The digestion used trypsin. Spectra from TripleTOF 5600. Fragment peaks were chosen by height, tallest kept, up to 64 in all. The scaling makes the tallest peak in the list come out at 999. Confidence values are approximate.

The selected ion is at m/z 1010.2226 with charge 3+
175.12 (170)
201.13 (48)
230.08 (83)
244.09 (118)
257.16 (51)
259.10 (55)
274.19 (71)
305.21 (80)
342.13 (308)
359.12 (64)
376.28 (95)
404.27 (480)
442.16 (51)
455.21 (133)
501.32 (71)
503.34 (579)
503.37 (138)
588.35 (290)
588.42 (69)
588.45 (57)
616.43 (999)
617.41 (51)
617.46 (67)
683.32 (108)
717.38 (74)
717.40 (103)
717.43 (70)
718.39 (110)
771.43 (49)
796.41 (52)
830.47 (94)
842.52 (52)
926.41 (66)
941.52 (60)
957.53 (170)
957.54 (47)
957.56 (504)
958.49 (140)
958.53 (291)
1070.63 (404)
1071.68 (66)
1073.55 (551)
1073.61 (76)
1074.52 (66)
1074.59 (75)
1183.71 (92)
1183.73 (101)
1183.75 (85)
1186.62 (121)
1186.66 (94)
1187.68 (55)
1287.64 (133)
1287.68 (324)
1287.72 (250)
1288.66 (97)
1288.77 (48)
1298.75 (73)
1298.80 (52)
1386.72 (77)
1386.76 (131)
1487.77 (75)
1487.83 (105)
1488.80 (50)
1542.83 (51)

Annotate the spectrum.
175.12 → y(1)
230.08 → int(DN)
244.09 → int(NE)
257.16 → y(2)-NH3
274.19 → y(2)
342.13 → int(PED)
359.12 → int(DNE)
404.27 → b(1)
501.32 → y(4)
503.34 → b(2)
588.35 → y(5)
588.45 → a(3)
616.43 → b(3)
717.40 → y(6)
830.47 → y(7)
842.52 → b(5)
941.52 → y(8)-NH3
957.56 → b(6)
958.53 → y(8)
1070.63 → b(7)
1073.55 → y(9)
1183.73 → b(8)
1186.66 → y(10)
1287.68 → y(11)
1298.75 → b(9)
1386.76 → y(12)
1487.83 → y(13)

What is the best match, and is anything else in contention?
* [+304.2054]-VVLPEDLIDNETVTLDQIESNIVR (very strong, 99%)

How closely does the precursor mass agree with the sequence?
Since the calculated m/z is 1010.2167, the error works out to +5.8 ppm.

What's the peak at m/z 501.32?
Peak at m/z 501.32, assigned y(4): the last 4 residues (NIVR), charge 1+.